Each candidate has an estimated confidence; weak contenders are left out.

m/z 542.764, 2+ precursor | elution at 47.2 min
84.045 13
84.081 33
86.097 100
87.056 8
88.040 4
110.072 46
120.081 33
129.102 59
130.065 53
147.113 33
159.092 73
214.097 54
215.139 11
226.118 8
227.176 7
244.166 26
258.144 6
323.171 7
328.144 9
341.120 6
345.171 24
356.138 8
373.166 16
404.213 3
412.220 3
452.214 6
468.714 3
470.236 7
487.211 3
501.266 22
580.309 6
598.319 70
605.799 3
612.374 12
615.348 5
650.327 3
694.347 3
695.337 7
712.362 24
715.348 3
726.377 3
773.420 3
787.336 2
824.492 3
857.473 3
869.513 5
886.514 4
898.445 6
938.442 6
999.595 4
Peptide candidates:
  WWNPPQEK | 99%
Chemical formula: C52H69N13O13 | Calculated mass: 1083.5138 Da | Explained intensity: 49% | Bond coverage: 6 of 7 | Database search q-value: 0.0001 | From protein: PALM2-AKAP2 fusion protein (Pakap, O54931) | Position in protein: 437-444 | Residues the ladder does not order: Q6-E7
Peak labels:
| m/z | ion |
|---|---|
| 84.05 | Imm-E-H2O |
| 84.08 | Imm-K-NH3 |
| 87.06 | Imm-N |
| 129.10 | y1-H2O |
| 147.11 | y1 |
| 159.09 | Imm-W |
| 258.14 | y2-H2O |
| 323.17 | int PPQ |
| 345.17 | a2 |
| 373.17 | b2 |
| 404.21 | y3 |
| 452.21 | int PPQE |
| 487.21 | b3 |
| 501.27 | y4 |
| 580.31 | y5-H2O |
| 598.32 | y5 |
| 694.35 | y6-H2O |
| 695.34 | y6-NH3 |
| 712.36 | y6 |
| 898.45 | y7 |

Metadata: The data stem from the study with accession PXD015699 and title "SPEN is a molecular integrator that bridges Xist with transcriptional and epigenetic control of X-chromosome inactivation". This sample is of Mus musculus origin. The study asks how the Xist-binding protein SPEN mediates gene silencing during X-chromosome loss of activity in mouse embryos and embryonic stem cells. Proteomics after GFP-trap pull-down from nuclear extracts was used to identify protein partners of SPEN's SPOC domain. Sample details: material: nuclear extract; extract: GFP-trap immunoprecipitate. The protein sample was treated with trypsin for digestion. The spectra come from Q Exactive HF-X, and fragmentation was by HCD.